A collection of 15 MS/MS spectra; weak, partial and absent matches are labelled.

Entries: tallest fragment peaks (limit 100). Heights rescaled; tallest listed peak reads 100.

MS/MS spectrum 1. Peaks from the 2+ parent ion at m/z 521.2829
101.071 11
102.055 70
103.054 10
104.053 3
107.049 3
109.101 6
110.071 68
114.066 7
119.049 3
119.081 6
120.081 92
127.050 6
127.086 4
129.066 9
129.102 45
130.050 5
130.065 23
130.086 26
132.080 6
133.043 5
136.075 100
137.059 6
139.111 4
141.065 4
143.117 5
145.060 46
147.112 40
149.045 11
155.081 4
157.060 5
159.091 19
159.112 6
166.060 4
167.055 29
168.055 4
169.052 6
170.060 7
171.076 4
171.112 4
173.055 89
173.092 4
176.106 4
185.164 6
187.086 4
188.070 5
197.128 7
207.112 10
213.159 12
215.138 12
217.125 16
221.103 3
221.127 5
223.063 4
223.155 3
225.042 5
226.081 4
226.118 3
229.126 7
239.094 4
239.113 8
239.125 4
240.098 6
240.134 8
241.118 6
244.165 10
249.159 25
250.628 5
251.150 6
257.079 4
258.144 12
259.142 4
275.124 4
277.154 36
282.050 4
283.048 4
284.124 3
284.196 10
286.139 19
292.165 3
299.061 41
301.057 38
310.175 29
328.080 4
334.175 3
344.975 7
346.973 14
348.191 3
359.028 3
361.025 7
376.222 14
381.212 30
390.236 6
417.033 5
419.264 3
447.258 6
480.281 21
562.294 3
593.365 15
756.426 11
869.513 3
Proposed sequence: [Carbamyl]-ELYLVAYK
Certainty: 0.90
Not ruled out: none in contention
Assigned peaks: imm. E 102.055, y1-H2O+ 129.102, y1-NH3+ 130.086, imm. Y 136.075, a1+ 145.060, y1+ 147.112, b1+ 173.055, a2+ 258.144, LVA internal 284.196, b2+ 286.139, y2-H2O+ 292.165, y2+ 310.175, VAY internal 334.175, YLV internal 376.222, y3+ 381.212, LYL internal 390.236, YLVA internal 447.258, y4+ 480.281, y5+ 593.365, y6+ 756.426, y7+ 869.513

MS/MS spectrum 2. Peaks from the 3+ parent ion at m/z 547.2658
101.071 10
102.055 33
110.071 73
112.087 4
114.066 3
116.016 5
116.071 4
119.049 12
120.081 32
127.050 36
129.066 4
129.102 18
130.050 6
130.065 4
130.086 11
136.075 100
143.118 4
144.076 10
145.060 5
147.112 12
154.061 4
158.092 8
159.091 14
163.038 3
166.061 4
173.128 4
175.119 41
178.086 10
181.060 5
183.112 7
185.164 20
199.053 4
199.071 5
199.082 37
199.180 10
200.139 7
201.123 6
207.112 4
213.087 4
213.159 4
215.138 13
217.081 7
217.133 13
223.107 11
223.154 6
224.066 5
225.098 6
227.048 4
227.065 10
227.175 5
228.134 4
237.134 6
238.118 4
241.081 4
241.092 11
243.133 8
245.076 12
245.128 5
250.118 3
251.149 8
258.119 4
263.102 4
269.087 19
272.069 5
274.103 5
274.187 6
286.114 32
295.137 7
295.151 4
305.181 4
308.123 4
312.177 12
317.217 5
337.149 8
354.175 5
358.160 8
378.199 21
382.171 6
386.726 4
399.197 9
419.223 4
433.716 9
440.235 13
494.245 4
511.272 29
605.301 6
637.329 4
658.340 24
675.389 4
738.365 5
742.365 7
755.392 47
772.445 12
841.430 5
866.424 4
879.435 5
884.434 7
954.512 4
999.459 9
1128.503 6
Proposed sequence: [Carbamidomethyl]-NNLLEDEPFAQHR
Certainty: 0.65
Not ruled out: none in contention
Assigned peaks: imm. Q 101.071, imm. E 102.055, imm. H 110.071, imm. R-NH3 112.087, imm. F 120.081, a1+ 144.076, y1-NH3+ 158.092, y1+ 175.119, a2+ 258.119, b2-NH3+ 269.087, b2+ 286.114, y2-NH3+ 295.151, y2+ 312.177, LED internal 358.160, y6++ 378.199, b3-NH3+ 382.171, b3+ 399.197, y7-H2O++ 433.716, y3+ 440.235, y4-NH3+ 494.245, y4+ 511.272, y5+ 658.340, y6-NH3+ 738.365, y6+ 755.392, y7-H2O+ 866.424, y7+ 884.434, y8+ 999.459, y9+ 1128.503

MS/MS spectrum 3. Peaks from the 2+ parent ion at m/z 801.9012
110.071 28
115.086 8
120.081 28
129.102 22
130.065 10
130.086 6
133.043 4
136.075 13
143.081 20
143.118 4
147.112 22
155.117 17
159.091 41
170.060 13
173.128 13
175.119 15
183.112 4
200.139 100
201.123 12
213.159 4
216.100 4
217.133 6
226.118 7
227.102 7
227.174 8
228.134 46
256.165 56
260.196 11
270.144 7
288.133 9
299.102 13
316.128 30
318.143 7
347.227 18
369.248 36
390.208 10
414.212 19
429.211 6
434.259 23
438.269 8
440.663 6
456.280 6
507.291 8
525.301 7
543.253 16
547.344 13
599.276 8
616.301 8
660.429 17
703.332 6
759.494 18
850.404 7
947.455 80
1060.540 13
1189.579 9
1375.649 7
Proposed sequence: [Carbamidomethyl]-GIWELPFSPENTR
Certainty: 0.70
Not ruled out: none in contention
Assigned peaks: imm. F 120.081, imm. W 159.091, y1+ 175.119, a2+ 200.139, PE internal 227.102, b2+ 228.134, WE-CO internal 288.133, WE internal 316.128, y3+ 390.208, b3+ 414.212, IWE internal 429.211, b4+ 543.253, y5-NH3+ 599.276, y5+ 616.301, y6+ 703.332, y7+ 850.404, y8+ 947.455, y9+ 1060.540, y10+ 1189.579, y11+ 1375.649

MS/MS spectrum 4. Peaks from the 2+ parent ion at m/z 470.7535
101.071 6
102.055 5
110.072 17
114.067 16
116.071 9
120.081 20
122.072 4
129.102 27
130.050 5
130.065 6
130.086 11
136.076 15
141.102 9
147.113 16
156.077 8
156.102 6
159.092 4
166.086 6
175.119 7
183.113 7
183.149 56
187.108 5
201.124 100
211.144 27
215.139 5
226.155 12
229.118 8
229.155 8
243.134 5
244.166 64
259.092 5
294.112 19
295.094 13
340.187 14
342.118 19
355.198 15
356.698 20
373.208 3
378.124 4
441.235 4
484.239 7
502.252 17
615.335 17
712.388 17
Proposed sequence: DLPIEEPK
Certainty: 0.99
Not ruled out: none in contention
Assigned peaks: imm. E 102.055, y1-H2O+ 129.102, y1-NH3+ 130.086, y1+ 147.113, LP-CO internal 183.149, a2+ 201.124, LP internal 211.144, IE-CO internal 215.139, y2-H2O+ 226.155, b2+ 229.118, IE internal 243.134, y2+ 244.166, EE internal 259.092, PIE internal 340.187, y3-H2O+ 355.198, y6++ 356.698, y3+ 373.208, y4-H2O+ 484.239, y4+ 502.252, y5+ 615.335, y6+ 712.388

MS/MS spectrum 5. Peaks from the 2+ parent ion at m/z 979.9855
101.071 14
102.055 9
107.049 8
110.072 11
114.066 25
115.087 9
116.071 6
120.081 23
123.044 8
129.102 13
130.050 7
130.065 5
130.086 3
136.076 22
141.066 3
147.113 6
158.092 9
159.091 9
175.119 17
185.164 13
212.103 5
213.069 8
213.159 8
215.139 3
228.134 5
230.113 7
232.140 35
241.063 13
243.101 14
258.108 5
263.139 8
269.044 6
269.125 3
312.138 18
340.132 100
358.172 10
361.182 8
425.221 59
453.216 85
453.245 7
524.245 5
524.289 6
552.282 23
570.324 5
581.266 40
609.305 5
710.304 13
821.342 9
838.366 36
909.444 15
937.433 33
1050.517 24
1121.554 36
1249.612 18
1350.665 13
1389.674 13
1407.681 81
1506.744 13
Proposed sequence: C[Pyro-carbamidomethyl]PVLVGTQALVQEGYEGR
Certainty: 0.75
Not ruled out: none in contention
Assigned peaks: imm. Q 101.071, imm. E 102.055, imm. Y 136.076, y1-NH3+ 158.092, y1+ 175.119, VL-CO internal 185.164, TQ-H2O internal 212.103, a2+ 213.069, VL internal 213.159, VQ internal 228.134, TQ internal 230.113, y2+ 232.140, b2+ 241.063, QE internal 258.108, a3+ 312.138, b3+ 340.132, GTQA internal 358.172, y3+ 361.182, a4+ 425.221, b4+ 453.216, y4+ 524.245, a5+ 524.289, b5+ 552.282, y5+ 581.266, b6+ 609.305, y6+ 710.304, y7-NH3+ 821.342, y7+ 838.366, b9+ 909.444, y8+ 937.433, y9+ 1050.517, y10+ 1121.554, y11+ 1249.612, y12+ 1350.665, y13-H2O+ 1389.674, y13+ 1407.681, y14+ 1506.744

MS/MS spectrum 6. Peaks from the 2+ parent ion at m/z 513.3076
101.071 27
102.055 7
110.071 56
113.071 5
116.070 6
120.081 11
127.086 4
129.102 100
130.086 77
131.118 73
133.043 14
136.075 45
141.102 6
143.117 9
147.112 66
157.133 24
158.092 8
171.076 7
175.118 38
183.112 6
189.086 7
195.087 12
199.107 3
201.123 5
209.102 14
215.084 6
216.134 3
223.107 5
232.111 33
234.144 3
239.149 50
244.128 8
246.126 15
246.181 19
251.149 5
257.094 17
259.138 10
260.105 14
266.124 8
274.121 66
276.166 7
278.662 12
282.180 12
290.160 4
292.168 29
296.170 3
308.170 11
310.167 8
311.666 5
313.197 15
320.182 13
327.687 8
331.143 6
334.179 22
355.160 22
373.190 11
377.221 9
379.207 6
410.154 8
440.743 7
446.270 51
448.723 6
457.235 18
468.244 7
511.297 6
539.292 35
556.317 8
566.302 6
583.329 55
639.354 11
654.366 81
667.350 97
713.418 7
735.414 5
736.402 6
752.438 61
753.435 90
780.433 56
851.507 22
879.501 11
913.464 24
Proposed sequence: [Carbamidomethyl]-VRPEQLVK
Certainty: 0.50
Not ruled out: none in contention
Assigned peaks: imm. Q 101.071, imm. E 102.055, a1+ 129.102, y1-NH3+ 130.086, y1+ 147.112, y2+ 246.181, b2-NH3+ 296.170, b2+ 313.197, b5++ 334.179, PEQ internal 355.160, PEQL internal 468.244, a4+ 511.297, b4+ 539.292, a5+ 639.354, b5+ 667.350, y6+ 713.418, a6+ 752.438, b6+ 780.433, y7-H2O+ 851.507, b7+ 879.501

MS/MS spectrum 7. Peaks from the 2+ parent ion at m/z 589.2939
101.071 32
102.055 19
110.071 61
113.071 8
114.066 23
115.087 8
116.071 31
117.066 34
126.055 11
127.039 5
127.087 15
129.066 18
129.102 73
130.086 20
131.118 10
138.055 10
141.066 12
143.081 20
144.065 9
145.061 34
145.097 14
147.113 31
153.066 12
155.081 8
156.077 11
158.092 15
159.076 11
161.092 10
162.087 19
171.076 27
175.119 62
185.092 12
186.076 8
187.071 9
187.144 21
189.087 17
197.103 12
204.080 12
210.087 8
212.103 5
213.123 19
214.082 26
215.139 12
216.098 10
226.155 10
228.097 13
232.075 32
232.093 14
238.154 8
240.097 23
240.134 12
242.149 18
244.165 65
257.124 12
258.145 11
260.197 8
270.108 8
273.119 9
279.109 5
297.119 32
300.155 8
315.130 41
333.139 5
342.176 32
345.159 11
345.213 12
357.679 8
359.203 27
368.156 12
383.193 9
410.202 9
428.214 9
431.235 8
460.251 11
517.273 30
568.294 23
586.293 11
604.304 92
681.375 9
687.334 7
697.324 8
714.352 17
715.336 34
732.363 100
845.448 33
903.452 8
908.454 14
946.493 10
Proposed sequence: SGSTLQSGTPSR
Certainty: 0.99
Not ruled out: none in contention
Assigned peaks: imm. Q 101.071, a2+ 117.066, b2+ 145.061, y1-NH3+ 158.092, y1+ 175.119, b3-H2O+ 214.082, b3+ 232.093, QSG internal 273.119, b4-H2O+ 315.130, b4+ 333.139, y3-NH3+ 342.176, y7-H2O++ 357.679, y3+ 359.203, b5-H2O+ 428.214, y4+ 460.251, y5+ 517.273, y6-H2O+ 586.293, y6+ 604.304, y7-H2O+ 714.352, y7-NH3+ 715.336, y7+ 732.363, y8+ 845.448, y9+ 946.493

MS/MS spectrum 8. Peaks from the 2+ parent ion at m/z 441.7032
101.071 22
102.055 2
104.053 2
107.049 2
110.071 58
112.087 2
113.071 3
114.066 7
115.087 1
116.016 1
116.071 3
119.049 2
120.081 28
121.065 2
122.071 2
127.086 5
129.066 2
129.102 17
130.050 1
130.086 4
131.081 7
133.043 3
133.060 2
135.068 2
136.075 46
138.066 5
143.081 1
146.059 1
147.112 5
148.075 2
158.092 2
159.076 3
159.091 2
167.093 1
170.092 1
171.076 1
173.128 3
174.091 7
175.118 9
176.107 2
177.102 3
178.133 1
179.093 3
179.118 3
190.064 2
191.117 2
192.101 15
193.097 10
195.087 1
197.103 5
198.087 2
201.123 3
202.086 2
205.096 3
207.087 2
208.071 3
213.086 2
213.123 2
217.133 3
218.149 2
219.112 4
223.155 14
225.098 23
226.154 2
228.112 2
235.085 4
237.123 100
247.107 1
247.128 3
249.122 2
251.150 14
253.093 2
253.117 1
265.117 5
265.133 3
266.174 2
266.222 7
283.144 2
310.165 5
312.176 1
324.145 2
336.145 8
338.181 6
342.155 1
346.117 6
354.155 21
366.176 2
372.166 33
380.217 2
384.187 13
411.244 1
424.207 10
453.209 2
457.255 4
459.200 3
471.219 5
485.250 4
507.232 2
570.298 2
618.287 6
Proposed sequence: TYFSHID
Certainty: 0.45
Not ruled out: none in contention
Assigned peaks: imm. H 110.071, imm. F 120.081, imm. Y 136.075, SH-CO internal 197.103, SH-H2O internal 207.087, HI-CO internal 223.155, SH internal 225.098, a2+ 237.123, b2-H2O+ 247.107, y2+ 247.128, HI internal 251.150, b2+ 265.117, SHI internal 338.181, FSH-H2O internal 354.155, y3-H2O+ 366.176, FSH internal 372.166, y3+ 384.187, y4-H2O+ 453.209, y4+ 471.219, FSHI internal 485.250, y5+ 618.287

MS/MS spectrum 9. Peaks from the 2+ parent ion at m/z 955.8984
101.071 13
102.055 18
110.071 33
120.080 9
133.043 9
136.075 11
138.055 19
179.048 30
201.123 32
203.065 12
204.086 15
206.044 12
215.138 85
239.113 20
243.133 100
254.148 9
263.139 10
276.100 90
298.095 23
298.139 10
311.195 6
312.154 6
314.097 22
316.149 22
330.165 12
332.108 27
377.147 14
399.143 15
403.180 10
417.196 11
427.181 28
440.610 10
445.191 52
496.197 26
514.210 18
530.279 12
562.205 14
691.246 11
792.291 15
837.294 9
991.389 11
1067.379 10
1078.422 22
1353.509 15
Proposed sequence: LESDISAQTEYC[Carbamidomethyl]HTPC[Carbamidomethyl]
Certainty: 0.99
Not ruled out: none in contention
Assigned peaks: imm. Q 101.071, imm. E 102.055, imm. H 110.071, imm. C(cam) 133.043, imm. Y 136.075, y1+ 179.048, IS internal 201.123, SD internal 203.065, a2+ 215.138, HT internal 239.113, b2+ 243.133, y2+ 276.100, C[Carbamidomethyl]H internal 298.095, SDI-H2O internal 298.139, b3-H2O+ 312.154, ESD-H2O internal 314.097, SDI internal 316.149, b3+ 330.165, ESD internal 332.108, y3+ 377.147, C[Carbamidomethyl]HT internal 399.143, SDIS internal 403.180, a4+ 417.196, b4-H2O+ 427.181, b4+ 445.191, y4-H2O+ 496.197, y4+ 514.210, YC[Carbamidomethyl]HT internal 562.205, y6+ 837.294, y8+ 1067.379, y11+ 1353.509

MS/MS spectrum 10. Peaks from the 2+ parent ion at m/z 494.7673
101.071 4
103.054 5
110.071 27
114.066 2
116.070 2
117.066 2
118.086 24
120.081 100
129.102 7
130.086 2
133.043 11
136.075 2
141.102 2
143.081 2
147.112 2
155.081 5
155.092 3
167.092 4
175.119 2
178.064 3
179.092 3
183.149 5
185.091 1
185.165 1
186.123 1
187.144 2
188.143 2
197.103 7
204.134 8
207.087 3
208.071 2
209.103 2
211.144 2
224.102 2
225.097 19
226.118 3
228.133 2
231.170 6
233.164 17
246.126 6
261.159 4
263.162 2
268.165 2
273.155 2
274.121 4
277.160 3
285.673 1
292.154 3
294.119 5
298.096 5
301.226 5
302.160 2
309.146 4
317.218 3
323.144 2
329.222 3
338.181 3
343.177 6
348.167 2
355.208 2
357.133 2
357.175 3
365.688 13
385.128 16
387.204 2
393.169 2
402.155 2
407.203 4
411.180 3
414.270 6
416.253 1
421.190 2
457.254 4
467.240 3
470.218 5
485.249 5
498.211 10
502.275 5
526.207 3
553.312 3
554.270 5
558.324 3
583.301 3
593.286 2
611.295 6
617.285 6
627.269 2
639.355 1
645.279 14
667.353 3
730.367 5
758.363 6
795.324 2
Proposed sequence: FLSHC[Carbamidomethyl]LLV
Certainty: 0.95
Not ruled out: none in contention
Assigned peaks: imm. H 110.071, y1+ 118.086, imm. F 120.081, imm. C(cam) 133.043, SH-CO internal 197.103, SH-H2O internal 207.087, SH internal 225.097, y2+ 231.170, a2+ 233.164, C[Carbamidomethyl]L-CO internal 246.126, b2+ 261.159, C[Carbamidomethyl]L internal 274.121, HC[Carbamidomethyl] internal 298.096, b5++ 323.144, LSH internal 338.181, SHC[Carbamidomethyl] internal 385.128, C[Carbamidomethyl]LL internal 387.204, HC[Carbamidomethyl]L internal 411.180, a4+ 457.254, b4-H2O+ 467.240, b4+ 485.249, LSHC[Carbamidomethyl] internal 498.211, a5+ 617.285, b5-H2O+ 627.269, b5+ 645.279, a6+ 730.367, b6+ 758.363

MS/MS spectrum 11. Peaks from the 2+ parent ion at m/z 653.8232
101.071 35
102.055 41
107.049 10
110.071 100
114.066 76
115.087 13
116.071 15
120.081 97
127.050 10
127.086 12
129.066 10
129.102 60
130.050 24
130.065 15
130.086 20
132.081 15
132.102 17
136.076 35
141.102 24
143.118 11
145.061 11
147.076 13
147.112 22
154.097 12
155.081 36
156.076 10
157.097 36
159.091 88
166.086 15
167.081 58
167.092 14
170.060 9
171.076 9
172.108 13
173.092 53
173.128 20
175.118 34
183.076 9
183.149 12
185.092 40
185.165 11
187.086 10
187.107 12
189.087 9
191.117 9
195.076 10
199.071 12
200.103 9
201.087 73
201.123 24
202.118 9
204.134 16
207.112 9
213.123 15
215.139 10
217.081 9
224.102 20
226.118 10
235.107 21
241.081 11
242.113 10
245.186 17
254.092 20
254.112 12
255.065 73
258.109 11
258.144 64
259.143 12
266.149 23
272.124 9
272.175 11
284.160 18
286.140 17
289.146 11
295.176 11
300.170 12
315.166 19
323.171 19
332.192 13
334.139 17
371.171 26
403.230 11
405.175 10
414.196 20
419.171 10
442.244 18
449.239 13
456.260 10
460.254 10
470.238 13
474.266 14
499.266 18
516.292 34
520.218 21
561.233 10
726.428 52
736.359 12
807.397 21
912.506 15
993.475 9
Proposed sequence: AELWAFDAAQGK
Certainty: 0.99
Not ruled out: none in contention
Assigned peaks: imm. Q 101.071, imm. E 102.055, imm. F 120.081, y1-H2O+ 129.102, y1-NH3+ 130.086, y1+ 147.112, imm. W 159.091, a2+ 173.092, b2-H2O+ 183.076, y2-NH3+ 187.107, b2+ 201.087, y2+ 204.134, DAA internal 258.109, y3-NH3+ 315.166, y3+ 332.192, AFD internal 334.139, y4+ 403.230, AFDA internal 405.175, y5+ 474.266, WAFD internal 520.218, y7+ 736.359, y8+ 807.397, y9+ 993.475

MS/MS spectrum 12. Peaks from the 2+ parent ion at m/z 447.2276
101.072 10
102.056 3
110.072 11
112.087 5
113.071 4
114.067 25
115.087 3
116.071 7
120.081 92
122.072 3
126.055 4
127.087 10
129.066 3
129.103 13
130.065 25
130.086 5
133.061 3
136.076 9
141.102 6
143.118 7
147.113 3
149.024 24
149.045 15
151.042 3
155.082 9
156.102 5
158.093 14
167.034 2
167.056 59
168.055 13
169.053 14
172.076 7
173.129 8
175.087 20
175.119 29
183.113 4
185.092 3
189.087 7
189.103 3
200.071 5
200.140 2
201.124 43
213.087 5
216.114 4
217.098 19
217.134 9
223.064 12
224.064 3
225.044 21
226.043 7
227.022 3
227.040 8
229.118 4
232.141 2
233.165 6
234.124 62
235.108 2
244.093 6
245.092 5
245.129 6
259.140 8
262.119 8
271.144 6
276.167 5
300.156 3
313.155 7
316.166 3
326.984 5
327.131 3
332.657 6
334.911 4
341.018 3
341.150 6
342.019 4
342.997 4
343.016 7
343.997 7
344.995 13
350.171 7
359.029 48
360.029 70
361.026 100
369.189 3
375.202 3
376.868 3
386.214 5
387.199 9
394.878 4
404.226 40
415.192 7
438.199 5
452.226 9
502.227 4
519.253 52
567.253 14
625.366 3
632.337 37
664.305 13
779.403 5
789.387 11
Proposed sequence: NFIDQTR
Certainty: 0.99
Not ruled out: none in contention
Assigned peaks: imm. Q 101.072, imm. R-NH3 112.087, imm. F 120.081, y1-NH3+ 158.093, y1+ 175.119, a2+ 234.124, b2-NH3+ 245.092, y2-NH3+ 259.140, b2+ 262.119, y2+ 276.167, b3+ 375.202, y3-H2O+ 386.214, y3-NH3+ 387.199, y3+ 404.226, y4-NH3+ 502.227, y4+ 519.253, y5+ 632.337, y6+ 779.403

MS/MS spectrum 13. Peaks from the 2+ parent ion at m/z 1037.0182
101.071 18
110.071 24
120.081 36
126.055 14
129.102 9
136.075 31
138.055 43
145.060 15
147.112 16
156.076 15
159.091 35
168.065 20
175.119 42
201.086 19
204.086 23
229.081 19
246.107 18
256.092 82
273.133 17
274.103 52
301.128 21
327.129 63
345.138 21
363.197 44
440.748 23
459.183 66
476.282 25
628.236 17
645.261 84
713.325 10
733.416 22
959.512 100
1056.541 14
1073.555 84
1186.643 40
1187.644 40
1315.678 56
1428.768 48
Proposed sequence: [Carbamidomethyl]-DTANWLEINPETGVISTR
Certainty: 0.70
Not ruled out: none in contention
Assigned peaks: a1+ 145.060, imm. W 159.091, y1+ 175.119, a2+ 246.107, b2-H2O+ 256.092, NW-CO internal 273.133, b2+ 274.103, NW internal 301.128, b3-H2O+ 327.129, b3+ 345.138, y3+ 363.197, b4+ 459.183, y4+ 476.282, b5-NH3+ 628.236, b5+ 645.261, y7+ 733.416, y9+ 959.512, y10+ 1073.555, y11+ 1186.643, y11+ isotope 1187.644, y12+ 1315.678, y13+ 1428.768

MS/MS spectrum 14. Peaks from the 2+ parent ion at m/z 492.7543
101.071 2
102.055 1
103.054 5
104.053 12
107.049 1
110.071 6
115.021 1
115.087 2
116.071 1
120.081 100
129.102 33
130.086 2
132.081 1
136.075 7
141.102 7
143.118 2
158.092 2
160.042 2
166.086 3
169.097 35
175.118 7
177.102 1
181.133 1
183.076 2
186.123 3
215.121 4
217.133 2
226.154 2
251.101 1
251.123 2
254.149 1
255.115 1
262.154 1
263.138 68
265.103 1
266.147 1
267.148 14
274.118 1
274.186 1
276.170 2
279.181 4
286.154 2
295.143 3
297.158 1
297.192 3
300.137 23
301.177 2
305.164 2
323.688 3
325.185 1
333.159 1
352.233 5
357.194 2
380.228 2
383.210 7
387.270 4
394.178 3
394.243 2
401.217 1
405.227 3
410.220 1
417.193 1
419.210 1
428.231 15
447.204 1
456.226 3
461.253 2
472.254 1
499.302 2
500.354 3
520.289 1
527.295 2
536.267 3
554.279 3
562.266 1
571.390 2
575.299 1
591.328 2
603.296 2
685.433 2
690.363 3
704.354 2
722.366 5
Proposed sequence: FFKPAMPF
Certainty: 0.98
Not ruled out: none in contention
Assigned peaks: imm. M 104.053, imm. F 120.081, PA-CO internal 141.102, y1+ 166.086, PA internal 169.097, KP internal 226.154, y2+ 263.138, a2+ 267.148, FK internal 276.170, b2+ 295.143, KPA internal 297.192, PAM internal 300.137, y3+ 394.178, b3-H2O+ 405.227, KPAM internal 428.231, y4-H2O+ 447.204, b4+ 520.289, y5+ 562.266, b5+ 591.328, y6+ 690.363, b6-H2O+ 704.354, b6+ 722.366

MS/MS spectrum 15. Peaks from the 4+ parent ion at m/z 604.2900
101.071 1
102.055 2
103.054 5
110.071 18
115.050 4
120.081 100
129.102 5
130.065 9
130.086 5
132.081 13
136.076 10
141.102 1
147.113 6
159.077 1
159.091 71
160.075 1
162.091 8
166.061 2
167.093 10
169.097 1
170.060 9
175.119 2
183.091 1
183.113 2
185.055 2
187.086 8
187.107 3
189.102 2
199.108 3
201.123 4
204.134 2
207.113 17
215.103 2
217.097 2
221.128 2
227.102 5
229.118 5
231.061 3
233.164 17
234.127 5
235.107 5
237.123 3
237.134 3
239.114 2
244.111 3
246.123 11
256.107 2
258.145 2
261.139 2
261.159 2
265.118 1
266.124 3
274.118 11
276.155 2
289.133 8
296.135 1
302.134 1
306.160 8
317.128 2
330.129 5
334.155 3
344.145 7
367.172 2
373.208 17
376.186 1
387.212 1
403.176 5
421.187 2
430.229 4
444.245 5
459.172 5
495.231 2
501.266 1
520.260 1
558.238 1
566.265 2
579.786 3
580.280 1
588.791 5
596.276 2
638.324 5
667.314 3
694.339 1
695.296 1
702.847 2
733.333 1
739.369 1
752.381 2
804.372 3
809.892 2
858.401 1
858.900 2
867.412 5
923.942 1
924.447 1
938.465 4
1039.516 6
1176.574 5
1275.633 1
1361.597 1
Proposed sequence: FSWFIDDVEVHTAQTH[Carbamidomethyl]APEK
Certainty: 0.75
Not ruled out: none in contention
Assigned peaks: imm. Q 101.071, imm. E 102.055, imm. H 110.071, imm. F 120.081, y1-H2O+ 129.102, y1-NH3+ 130.086, AP-CO internal 141.102, y1+ 147.113, imm. W 159.091, AP internal 169.097, y3++ 187.107, PE-CO internal 199.108, ID-CO internal 201.123, a2+ 207.113, DV internal 215.103, b2-H2O+ 217.097, PE internal 227.102, ID internal 229.118, DD internal 231.061, FI-CO internal 233.164, b2+ 235.107, VH internal 237.134, HT internal 239.114, SW-CO internal 246.123, SW-H2O internal 256.107, y2-H2O+ 258.145, FI internal 261.159, H[Carbamidomethyl]A internal 266.124, SW internal 274.118, y2+ 276.155, TH[Carbamidomethyl] internal 296.135, WF-CO internal 306.160, DDV internal 330.129, WF internal 334.155, IDD internal 344.145, TH[Carbamidomethyl]A internal 367.172, y3+ 373.208, FID internal 376.186, b3-H2O+ 403.176, b3+ 421.187, y4+ 444.245, DDVE internal 459.172, AQTH[Carbamidomethyl] internal 495.231, y9++ 520.260, y10-H2O++ 579.786, y10-NH3++ 580.280, y10++ 588.791, y5+ 638.324, y12-NH3++ 694.339, y12++ 702.847, y6+ 739.369, y13++ 752.381, y14++ 809.892, y15-H2O++ 858.401, y15-NH3++ 858.900, y15++ 867.412, y16++ 923.942, y16++ isotope 924.447, y8+ 938.465, y9+ 1039.516, y10+ 1176.574, y11+ 1275.633

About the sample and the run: The sample was obtained from Rattus norvegicus. Scent marks, urine or clitoral gland extracts diluted in 25 mM ammonium bicarbonate, in-solution trypsin digestion; nanoLC C18 (50 cm) 3-40% acetonitrile gradient, Q Exactive or Q Exactive HF, DDA top-10 HCD, label-free quantification. The proteins had been digested by trypsin.